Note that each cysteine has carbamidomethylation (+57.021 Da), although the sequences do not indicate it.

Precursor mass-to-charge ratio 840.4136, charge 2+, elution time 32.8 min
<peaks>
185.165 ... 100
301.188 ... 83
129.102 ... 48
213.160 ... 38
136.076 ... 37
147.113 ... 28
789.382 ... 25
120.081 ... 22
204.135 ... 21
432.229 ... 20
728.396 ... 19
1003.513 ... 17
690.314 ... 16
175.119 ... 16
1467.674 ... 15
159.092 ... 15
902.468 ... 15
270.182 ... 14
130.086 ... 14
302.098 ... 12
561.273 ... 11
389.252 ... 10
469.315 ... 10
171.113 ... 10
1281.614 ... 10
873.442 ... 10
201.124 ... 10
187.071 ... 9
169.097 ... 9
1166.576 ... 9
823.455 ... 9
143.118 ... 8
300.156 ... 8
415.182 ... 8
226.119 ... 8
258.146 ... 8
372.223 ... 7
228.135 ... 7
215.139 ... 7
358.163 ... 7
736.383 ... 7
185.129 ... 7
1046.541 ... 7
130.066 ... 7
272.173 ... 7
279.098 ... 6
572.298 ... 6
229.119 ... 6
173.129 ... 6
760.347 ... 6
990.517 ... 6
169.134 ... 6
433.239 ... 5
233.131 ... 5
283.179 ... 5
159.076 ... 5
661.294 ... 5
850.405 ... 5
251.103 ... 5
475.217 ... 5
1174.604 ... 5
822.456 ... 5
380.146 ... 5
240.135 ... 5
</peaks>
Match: VLGEDYTIVEEMPGK
Confidence: high, 99%
Modifications: none | Monoisotopic mass: 1678.8124 Da | Precursor mass error: +0.2 ppm
Interpreted peaks: y1 = 147.113, y2 = 204.135, y3 = 301.188, y4 = 432.229, y5 = 561.273, y6 = 690.314, y7 = 789.382, y8 = 902.468, y9 = 1003.513, y10 = 1166.576, y11 = 1281.614, y13 = 1467.674, b2 = 213.160, b3 = 270.182, b9 = 990.517, y1-H2O = 129.102, y1-NH3 = 130.086, y3-H2O = 283.179, b7-H2O = 760.347, b8-H2O = 873.442, a2 = 185.165, int. LG-CO = 143.118, int. GE-CO = 159.076, int. LG = 171.113, int. GE = 187.071, int. VE-CO = 201.124, int. TI = 215.139, int. VE = 229.119, int. DY-CO = 251.103, int. DY = 279.098, int. LGE = 300.156, int. GED = 302.098, int. VEE = 358.163, int. DYT = 380.146, int. LGED = 415.182, imm(Y) = 136.076

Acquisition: Proteins were subjected to digestion with trypsin. Instrument = Q Exactive HF; fragmentation = HCD.